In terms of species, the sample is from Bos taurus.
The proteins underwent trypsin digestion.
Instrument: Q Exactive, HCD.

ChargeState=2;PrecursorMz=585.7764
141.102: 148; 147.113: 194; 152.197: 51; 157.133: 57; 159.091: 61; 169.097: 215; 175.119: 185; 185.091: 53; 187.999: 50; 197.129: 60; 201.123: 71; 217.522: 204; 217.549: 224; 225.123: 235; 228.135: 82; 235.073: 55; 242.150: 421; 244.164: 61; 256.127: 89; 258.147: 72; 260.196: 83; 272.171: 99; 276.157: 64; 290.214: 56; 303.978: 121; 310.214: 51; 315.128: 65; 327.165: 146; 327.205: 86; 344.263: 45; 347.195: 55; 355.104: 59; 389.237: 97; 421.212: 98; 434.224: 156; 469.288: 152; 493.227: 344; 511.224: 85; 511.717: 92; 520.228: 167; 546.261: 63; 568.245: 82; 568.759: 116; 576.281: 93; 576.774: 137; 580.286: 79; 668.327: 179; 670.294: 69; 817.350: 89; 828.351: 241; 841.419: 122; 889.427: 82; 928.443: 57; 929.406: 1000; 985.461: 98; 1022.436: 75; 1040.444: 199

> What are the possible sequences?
{"LQTC(+57.02)SFSAEK": "99%"}

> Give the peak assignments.
ion	m/z
y1	147.113
b2-NH3	225.123
b2	242.150
y2-H2O	258.147
y2	276.157
y3	347.195
y4	434.224
y9-H2O 2+	520.228
parent-H2O 2+	576.774
y6	668.327
y7	828.351
y8	929.406
y9-NH3	1040.444

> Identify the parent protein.
Cathepsin F (CTSF, Q0VCU3), residues 339 to 348.